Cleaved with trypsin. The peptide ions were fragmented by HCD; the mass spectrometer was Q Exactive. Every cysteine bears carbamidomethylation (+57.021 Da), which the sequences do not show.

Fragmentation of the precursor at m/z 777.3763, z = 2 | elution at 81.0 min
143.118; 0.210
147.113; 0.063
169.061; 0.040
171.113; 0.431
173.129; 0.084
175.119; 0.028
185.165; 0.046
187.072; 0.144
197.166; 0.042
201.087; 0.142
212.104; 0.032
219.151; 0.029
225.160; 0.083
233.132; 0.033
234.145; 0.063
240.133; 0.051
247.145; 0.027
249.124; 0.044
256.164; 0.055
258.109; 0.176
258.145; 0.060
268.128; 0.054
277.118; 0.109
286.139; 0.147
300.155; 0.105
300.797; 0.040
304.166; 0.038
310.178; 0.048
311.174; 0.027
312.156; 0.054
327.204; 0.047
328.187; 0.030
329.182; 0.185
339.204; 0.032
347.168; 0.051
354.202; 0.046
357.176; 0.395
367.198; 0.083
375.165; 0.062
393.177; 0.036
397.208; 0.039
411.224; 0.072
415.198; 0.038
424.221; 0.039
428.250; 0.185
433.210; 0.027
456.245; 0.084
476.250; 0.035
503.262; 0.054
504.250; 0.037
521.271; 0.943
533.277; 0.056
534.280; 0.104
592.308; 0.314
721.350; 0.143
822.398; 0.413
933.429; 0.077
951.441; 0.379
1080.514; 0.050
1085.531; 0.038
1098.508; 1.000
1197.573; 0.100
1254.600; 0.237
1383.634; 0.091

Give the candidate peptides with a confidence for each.
VAEGVFETEAPGGYK - near certain

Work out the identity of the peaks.
y1	147.113
y2	310.178
y3	367.198
y4	424.221
y5	521.271
y6	592.308
y7	721.350
y8	822.398
y9	951.441
y10	1098.508
y11	1197.573
y12	1254.600
y13	1383.634
b2	171.113
b3	300.155
b4	357.176
b5	456.245
y5-NH3	504.250
y9-H2O	933.429
a2	143.118
a4	329.182
a5	428.250
int EG-H2O	169.061
int EG	187.072
int AE	201.087
int PGG	212.104
int VF-CO	219.151
int VF	247.145
int FE-CO	249.124
int AEG	258.109
int EGV-H2O	268.128
int FE	277.118
int EGV	286.139
int GVF	304.166
int PGGY	375.165
int EGVF	433.210